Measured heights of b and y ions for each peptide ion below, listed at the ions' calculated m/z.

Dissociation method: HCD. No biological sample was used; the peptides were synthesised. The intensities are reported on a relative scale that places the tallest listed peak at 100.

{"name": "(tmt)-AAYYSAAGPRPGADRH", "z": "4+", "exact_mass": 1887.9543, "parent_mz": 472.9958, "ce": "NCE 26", "msms": [[156.077, 2, "y1"], [301.207, 2, "b1"], [312.178, 4, "y2"], [321.502, 1, "y9+++"], [345.181, 4, "y10+++"], [368.860, 2, "y11+++"], [372.244, 17, "b2"], [397.871, 1, "y12+++"], [404.712, 1, "y7++"], [452.225, 1, "y13+++"], [453.239, 20, "y8++"], [481.749, 64, "y9++"], [517.268, 100, "y10++"], [535.308, 73, "b3"], [552.786, 48, "y11++"], [596.302, 68, "y12++"], [652.316, 2, "y6"], [677.834, 5, "y13++"], [698.371, 21, "b4"], [785.403, 8, "b5"], [856.440, 4, "b6"]]}

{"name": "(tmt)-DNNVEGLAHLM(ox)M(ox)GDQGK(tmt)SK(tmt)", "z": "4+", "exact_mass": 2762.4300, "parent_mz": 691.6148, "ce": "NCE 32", "msms": [[503.326, 80, "y5++"], [574.641, 60, "y11+++"], [589.351, 20, "y7++"], [590.301, 100, "b9++"], [646.843, 60, "b10++"], [662.868, 20, "y8++"], [720.361, 20, "b11++"], [736.386, 40, "y9++"], [792.928, 40, "y10++"], [801.394, 20, "b5"], [858.415, 40, "b6"], [971.500, 20, "b7"], [1042.537, 60, "b8"]]}

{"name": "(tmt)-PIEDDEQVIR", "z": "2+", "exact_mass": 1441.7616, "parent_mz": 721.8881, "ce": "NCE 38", "msms": [[175.119, 92, "y1"], [288.203, 15, "y2"], [327.223, 4, "b1"], [387.271, 8, "y3"], [440.307, 34, "b2"], [515.330, 42, "y4"], [569.350, 27, "b3"], [644.373, 100, "y5"], [684.377, 41, "b4"], [759.400, 58, "y6"], [799.404, 72, "b5"], [874.427, 19, "y7"], [928.446, 35, "b6"], [1003.469, 16, "y8"], [1056.505, 50, "b7"], [1116.553, 12, "y9"], [1155.573, 18, "b8"]]}

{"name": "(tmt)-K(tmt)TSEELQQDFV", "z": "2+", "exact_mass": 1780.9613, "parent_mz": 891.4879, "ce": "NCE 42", "msms": [[118.086, 2, "y1"], [265.155, 8, "y2"], [517.300, 100, "b5++"], [573.842, 23, "b6++"], [587.428, 19, "b1"], [637.871, 16, "b7++"], [688.476, 5, "b2"], [701.901, 2, "b8++"], [759.414, 5, "b9++"], [775.508, 4, "b3"], [904.550, 14, "b4"], [1033.593, 24, "b5"], [1146.677, 7, "b6"], [1274.736, 3, "b7"]]}

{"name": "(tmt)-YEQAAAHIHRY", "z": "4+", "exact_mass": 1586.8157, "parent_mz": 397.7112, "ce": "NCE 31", "msms": [[238.124, 1, "y3++"], [289.824, 1, "y7+++"], [294.666, 2, "y4++"], [338.182, 15, "y2"], [363.196, 54, "y5++"], [393.234, 100, "b1"], [398.714, 30, "y6++"], [434.233, 38, "y7++"], [469.751, 25, "y8++"], [475.241, 76, "y3"], [522.276, 66, "b2"], [588.325, 83, "y4"], [598.302, 2, "y10++"], [650.335, 17, "b3"], [721.372, 2, "b4"], [725.384, 20, "y5"], [796.421, 8, "y6"], [867.458, 3, "y7"]]}

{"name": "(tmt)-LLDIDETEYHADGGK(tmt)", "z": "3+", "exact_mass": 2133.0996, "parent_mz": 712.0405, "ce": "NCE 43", "msms": [[343.254, 56, "b1"], [376.276, 76, "y1"], [407.224, 21, "y6++"], [433.297, 19, "y2"], [456.338, 22, "b2"], [490.319, 97, "y3"], [571.365, 100, "b3"], [605.346, 66, "y4"], [676.383, 75, "y5"], [684.449, 35, "b4"], [799.476, 63, "b5"], [813.442, 19, "y6"], [928.519, 32, "b6"], [976.505, 5, "y7"], [1029.567, 15, "b7"], [1158.609, 17, "b8"]]}

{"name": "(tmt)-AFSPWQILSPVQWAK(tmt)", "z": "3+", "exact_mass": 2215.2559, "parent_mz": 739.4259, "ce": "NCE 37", "msms": [[301.207, 4, "b1"], [376.276, 68, "y1"], [447.313, 80, "y2"], [448.276, 12, "b2"], [479.290, 10, "y6++"], [535.308, 97, "b3"], [632.361, 9, "b4"], [633.392, 84, "y3"], [761.451, 42, "y4"], [818.440, 49, "b5"], [860.519, 16, "y5"], [946.498, 100, "b6"], [957.572, 87, "y6"], [1044.604, 38, "y7"], [1059.583, 34, "b7"], [1157.688, 10, "y8"], [1172.667, 20, "b8"], [1259.699, 16, "b9"]]}

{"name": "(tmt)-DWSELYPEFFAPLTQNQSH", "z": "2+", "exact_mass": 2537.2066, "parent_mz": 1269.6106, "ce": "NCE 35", "msms": [[156.077, 26, "y1"], [243.109, 24, "y2"], [345.197, 19, "b1"], [371.167, 6, "y3"], [485.210, 14, "y4"], [531.276, 11, "b2"], [613.269, 6, "y5"], [618.308, 10, "b3"], [714.317, 16, "y6"], [747.351, 55, "b4"], [860.435, 74, "b5"], [924.453, 41, "y8"], [995.490, 26, "y9"], [1023.498, 100, "b6"], [1142.559, 3, "y10"], [1249.594, 14, "b8"], [1289.627, 3, "y11"], [1396.662, 8, "b9"], [1515.723, 12, "y13"], [1543.731, 10, "b10"], [1614.768, 12, "b11"], [1678.786, 3, "y14"]]}

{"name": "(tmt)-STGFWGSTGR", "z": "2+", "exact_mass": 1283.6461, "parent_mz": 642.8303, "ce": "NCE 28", "msms": [[175.119, 52, "y1"], [317.202, 59, "b1"], [333.188, 14, "y3"], [418.250, 27, "b2"], [475.271, 18, "b3"], [477.242, 23, "y5"], [622.340, 100, "b4"], [663.321, 22, "y6"], [808.419, 42, "b5"], [865.441, 40, "b6"], [867.411, 38, "y8"], [952.473, 35, "b7"], [968.458, 43, "y9"], [1053.520, 17, "b8"], [1110.542, 26, "b9"]]}

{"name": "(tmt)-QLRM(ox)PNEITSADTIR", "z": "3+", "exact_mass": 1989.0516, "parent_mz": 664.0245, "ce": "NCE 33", "msms": [[175.119, 60, "y1"], [314.211, 25, "b3++"], [358.229, 10, "b1"], [387.728, 10, "b4++"], [389.251, 100, "y3"], [471.313, 5, "b2"], [504.278, 5, "y4"], [557.797, 15, "b7++"], [575.315, 10, "y5"], [614.339, 10, "b8++"], [662.347, 15, "y6"], [763.394, 30, "y7"], [801.411, 20, "b12++"], [851.935, 5, "b13++"], [876.479, 20, "y8"], [1216.617, 5, "y11"]]}

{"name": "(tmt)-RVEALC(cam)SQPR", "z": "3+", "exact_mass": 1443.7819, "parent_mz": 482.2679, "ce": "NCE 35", "msms": [[175.119, 67, "y1"], [193.639, 20, "b1++"], [243.174, 3, "b2++"], [272.172, 43, "y2"], [307.695, 73, "b3++"], [324.150, 10, "y5++"], [343.213, 26, "b4++"], [380.692, 3, "y6++"], [399.755, 28, "b5++"], [400.230, 14, "y3"], [479.771, 49, "b6++"], [487.262, 85, "y4"], [523.287, 43, "b7++"], [587.316, 77, "b8++"], [635.842, 16, "b9++"], [647.293, 100, "y5"], [685.419, 6, "b4"], [760.377, 21, "y6"], [798.503, 5, "b5"], [831.414, 22, "y7"], [960.457, 6, "y8"], [1045.566, 3, "b7"], [1059.525, 7, "y9"], [1173.625, 4, "b8"]]}

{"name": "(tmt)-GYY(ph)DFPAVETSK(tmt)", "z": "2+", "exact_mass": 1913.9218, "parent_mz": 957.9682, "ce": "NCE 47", "msms": [[287.192, 77, "b1"], [376.276, 45, "y1"], [450.255, 45, "b2"], [463.308, 28, "y2"], [564.355, 20, "y3"], [693.285, 20, "b3"], [693.398, 11, "y4"], [792.466, 5, "y5"], [808.312, 100, "b4"], [863.504, 5, "y6"], [955.380, 20, "b5"], [960.556, 8, "y7"], [1052.433, 4, "b6"], [1123.470, 7, "b7"]]}

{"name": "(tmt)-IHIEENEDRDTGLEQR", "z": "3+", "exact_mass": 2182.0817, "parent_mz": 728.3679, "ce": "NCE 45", "msms": [[175.119, 75, "y1"], [240.660, 11, "b2++"], [297.202, 6, "b3++"], [303.178, 70, "y2"], [343.254, 78, "b1"], [361.724, 9, "b4++"], [426.245, 4, "b5++"], [432.220, 8, "y3"], [480.313, 100, "b2"], [483.266, 2, "b6++"], [487.754, 9, "y8++"], [545.304, 4, "y4"], [547.788, 1, "b7++"], [593.397, 13, "b3"], [602.326, 18, "y5"], [666.811, 2, "y11++"], [683.352, 2, "b9++"], [703.373, 41, "y6"], [722.440, 9, "b4"], [731.332, 2, "y12++"], [740.865, 2, "b10++"], [818.400, 18, "y7"], [819.900, 2, "b12++"], [851.482, 4, "b5"], [852.395, 1, "y14++"], [920.925, 1, "y15++"], [965.525, 2, "b6"], [1209.595, 2, "b8"]]}